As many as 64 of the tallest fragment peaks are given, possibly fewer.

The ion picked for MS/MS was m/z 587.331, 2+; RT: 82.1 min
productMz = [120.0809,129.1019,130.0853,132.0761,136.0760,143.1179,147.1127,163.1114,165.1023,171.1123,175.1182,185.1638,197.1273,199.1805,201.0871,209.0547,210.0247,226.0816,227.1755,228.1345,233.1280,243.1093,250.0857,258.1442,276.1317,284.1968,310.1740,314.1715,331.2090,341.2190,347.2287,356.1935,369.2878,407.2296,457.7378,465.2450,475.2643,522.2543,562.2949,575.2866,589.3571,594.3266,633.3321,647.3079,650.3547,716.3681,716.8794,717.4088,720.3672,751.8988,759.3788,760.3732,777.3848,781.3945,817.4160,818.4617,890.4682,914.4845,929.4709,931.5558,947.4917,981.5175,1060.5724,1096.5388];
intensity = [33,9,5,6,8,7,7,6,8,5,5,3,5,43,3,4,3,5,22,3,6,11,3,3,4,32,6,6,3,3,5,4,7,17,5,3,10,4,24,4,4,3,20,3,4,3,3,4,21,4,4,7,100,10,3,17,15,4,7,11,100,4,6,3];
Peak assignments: 143.1179: internal-LG-CO; 171.1123: internal-LG; 175.1182: y1; 199.1805: a2; 227.1755: b2; 228.1345: internal-GLG; 258.1442: internal-LGS; 284.1968: b3; 331.2090: y3; 341.2190: internal-LGLG; 465.2450: y11-H2O++; 475.2643: y5; 562.2949: y6; 633.3321: y7; 720.3672: y8; 759.3788: y9-H2O; 777.3848: y9; 890.4682: y10; 947.4917: y11; 1060.5724: y12
Putative IDs: {"LLGLGSASGSVGR": 0.99}
Monoisotopic mass: 1172.6513 Da; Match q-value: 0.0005; Observed mass: 1172.647 Da

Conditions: The sample analysed here came from Homo sapiens. Recorded for this sample: strain: HEK293T; material: cells; genotype: 3x-FLAG empty vector; treatment: anti-FLAG pull-down; extract: anti-FLAG immunoprecipitation. Enzyme used for proteolysis: trypsin. Fragment spectra were generated by HCD and measured on Orbitrap Fusion.